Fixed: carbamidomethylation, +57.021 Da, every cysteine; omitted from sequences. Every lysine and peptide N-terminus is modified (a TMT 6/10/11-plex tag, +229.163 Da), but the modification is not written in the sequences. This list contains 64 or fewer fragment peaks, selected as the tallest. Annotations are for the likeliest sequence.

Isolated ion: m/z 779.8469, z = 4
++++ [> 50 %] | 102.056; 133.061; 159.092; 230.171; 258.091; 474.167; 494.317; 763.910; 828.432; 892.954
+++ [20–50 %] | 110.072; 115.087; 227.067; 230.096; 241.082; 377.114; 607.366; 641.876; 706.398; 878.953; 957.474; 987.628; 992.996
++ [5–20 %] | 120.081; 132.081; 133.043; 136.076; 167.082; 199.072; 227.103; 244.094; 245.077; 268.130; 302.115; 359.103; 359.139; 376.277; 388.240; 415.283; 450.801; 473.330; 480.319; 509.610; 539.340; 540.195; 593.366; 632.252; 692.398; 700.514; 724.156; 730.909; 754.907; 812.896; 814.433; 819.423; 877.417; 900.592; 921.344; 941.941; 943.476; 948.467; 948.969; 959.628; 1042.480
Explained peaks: 102.06 (immonium E); 133.04 (immonium C(cam)); 133.06 (y(1)); 159.09 (immonium W); 227.10 (internal-PE); 230.10 (internal-PC-CO); 230.17 (tag ion); 244.09 (y(2)-H2O); 245.08 (y(2)-NH3); 258.09 (internal-PC); 302.12 (internal-DW); 359.10 (internal-CTD-H2O); 359.14 (internal-PCT); 377.11 (internal-CTD); 415.28 (b(3)++); 450.80 (b(4)++); 474.17 (internal-PCTD); 494.32 (b(5)++); 607.37 (b(7)++); 641.88 (b(8)-H3PO4++); 700.51 (b(2)); 706.40 (b(9)-H3PO4++); 763.91 (b(10)-H3PO4++); 812.90 (b(10)++); 828.43 (b(11)-H3PO4++); 877.42 (b(11)++); 892.95 (b(12)-H3PO4++); 900.59 (b(4)); 921.34 (y(7)); 941.94 (b(12)++); 957.47 (b(13)-H3PO4++); 959.63 (a(5)); 987.63 (b(5)); 993.00 (b(14)-H3PO4++)
Likeliest peptide: IKEASPES(ph)EDEEEALPCTDWEN [0.98]
Modified residues: phosphorylation on S8; Molecular formula: C123[13C]8H201N28[15N]2O53PS; Share of listed intensity explained: 73%; Bond coverage: 10 of 21; Protein match: Junction-mediating and -regulatory protein (Jmy, Q9QXM1); Precursor neutral mass: 3115.358 Da; Residues the ladder does not order: I1-K2, P6-E7, S8-D10, E13-L15, P16-E21

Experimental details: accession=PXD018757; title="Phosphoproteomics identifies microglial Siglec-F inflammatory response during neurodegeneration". This sample is of Mus musculus origin. Sample conditions: method: TMT labelled, phosphopeptide enrichment, LC-MS/MS. The protease used was trypsin. Fragmented using HCD.